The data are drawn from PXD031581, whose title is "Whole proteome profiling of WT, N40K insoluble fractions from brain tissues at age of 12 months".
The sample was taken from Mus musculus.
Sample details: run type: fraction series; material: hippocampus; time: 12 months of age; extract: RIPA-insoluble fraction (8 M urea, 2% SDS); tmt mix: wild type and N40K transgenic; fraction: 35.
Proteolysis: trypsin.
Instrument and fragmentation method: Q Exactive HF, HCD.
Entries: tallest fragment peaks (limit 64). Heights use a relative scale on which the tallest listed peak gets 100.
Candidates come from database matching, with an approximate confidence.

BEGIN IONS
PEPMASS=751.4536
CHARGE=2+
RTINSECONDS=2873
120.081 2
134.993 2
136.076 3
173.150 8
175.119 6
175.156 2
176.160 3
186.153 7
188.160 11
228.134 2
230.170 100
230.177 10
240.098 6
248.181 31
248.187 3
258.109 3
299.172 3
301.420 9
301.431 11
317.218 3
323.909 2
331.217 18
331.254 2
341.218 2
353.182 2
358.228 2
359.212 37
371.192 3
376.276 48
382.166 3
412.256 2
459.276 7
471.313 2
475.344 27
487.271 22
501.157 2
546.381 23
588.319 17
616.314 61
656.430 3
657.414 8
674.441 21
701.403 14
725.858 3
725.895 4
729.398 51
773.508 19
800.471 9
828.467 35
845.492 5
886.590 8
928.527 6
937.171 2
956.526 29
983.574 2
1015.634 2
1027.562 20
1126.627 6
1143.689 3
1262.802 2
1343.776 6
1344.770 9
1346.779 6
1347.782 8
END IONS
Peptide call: [TMT6plex]-EQELVQAVK[TMT6plex]
Confidence: 99%
Chemical formula: C61[13C]8H118N14[15N]2O20
Monoisotopic mass: 1500.8917 Da
Bond coverage: 8 of 8
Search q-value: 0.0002
Protein match: Caskin-1 (Caskin1, Q6P9K8)
Measured neutral mass: 1500.893 Da
Order not shown by the fragments: none
Fragment assignments:
228.134,internal VQ
230.170,whole tag
240.098,internal QE-H2O
258.109,internal QE
299.172,internal VQA
331.217,a1
341.218,internal LVQ
353.182,internal QEL-H2O
359.212,b1
371.192,internal QEL
376.276,y1
412.256,internal LVQA
459.276,a2
475.344,y2
487.271,b2
546.381,y3
588.319,a3
616.314,b3
656.430,y4-H2O
657.414,y4-NH3
674.441,y4
701.403,a4
729.398,b4
773.508,y5
800.471,a5
828.467,b5
886.590,y6
928.527,a6
956.526,b6
1015.634,y7
1027.562,b7
1126.627,b8
1143.689,y8